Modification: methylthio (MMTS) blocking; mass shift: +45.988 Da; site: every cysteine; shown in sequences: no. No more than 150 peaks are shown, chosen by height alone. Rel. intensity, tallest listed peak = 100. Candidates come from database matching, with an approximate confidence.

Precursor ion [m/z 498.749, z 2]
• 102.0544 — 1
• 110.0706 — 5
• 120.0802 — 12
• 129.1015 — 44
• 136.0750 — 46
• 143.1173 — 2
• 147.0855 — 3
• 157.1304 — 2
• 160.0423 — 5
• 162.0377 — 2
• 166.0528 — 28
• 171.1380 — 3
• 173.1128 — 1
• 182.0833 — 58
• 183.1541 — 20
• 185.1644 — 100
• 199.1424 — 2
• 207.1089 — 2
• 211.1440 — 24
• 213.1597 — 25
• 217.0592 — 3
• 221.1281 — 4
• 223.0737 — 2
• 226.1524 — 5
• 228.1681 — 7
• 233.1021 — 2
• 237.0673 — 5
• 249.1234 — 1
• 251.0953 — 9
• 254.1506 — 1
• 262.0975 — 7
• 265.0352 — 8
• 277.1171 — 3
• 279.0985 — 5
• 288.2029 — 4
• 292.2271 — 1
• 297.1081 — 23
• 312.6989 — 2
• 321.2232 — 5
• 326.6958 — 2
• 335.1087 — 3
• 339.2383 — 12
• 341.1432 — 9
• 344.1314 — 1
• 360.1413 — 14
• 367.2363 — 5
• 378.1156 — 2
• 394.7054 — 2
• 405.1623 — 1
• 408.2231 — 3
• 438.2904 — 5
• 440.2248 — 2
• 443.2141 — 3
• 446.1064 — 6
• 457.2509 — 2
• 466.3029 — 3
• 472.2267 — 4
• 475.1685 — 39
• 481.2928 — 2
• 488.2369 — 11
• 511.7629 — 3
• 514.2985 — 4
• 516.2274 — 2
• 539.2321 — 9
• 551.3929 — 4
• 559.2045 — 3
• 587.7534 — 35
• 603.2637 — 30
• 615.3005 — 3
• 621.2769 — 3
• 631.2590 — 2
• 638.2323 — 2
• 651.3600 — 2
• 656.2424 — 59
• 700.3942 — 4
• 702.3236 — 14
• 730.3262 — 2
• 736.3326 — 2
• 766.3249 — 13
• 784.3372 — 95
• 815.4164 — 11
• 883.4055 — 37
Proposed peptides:
#1 IVKPLCDY (confidence 0.99)
Modifications: only the fixed ones | Explained intensity: 62% | Protein match: Uncharacterized protein (HPBE_LOCUS13054, A0A3P8AD34) | Residues: 170-177 | Species: Heligmosomoides polygyrus | Neutral mass: 995.483 Da | Order not fixed by the main ion series: P4-L5
Marked peaks: 136.0750 imm. Y, 182.0833 y1, 185.1644 a2, 211.1440 b4-17^2+, 213.1597 b2, 279.0985 y2-18, 297.1081 y2, 339.2383 KPL internal, 360.1413 PLC internal, 378.1156 LCD internal, 446.1064 y3, 475.1685 PLCD internal, 488.2369 KPLC internal, 551.3929 b5, 638.2323 y5-18, 656.2424 y5, 700.3942 b6, 766.3249 y6-18, 784.3372 y6, 815.4164 b7, 883.4055 y7

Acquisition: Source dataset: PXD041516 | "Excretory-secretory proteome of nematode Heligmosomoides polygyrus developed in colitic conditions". Species of origin: Heligmosomoides polygyrus bakeri. Experimental condition: material: excretory-secretory products; time: L4 stage (6 days post infection). Proteins were cut into peptides with trypsin. Run on LTQ Orbitrap Elite.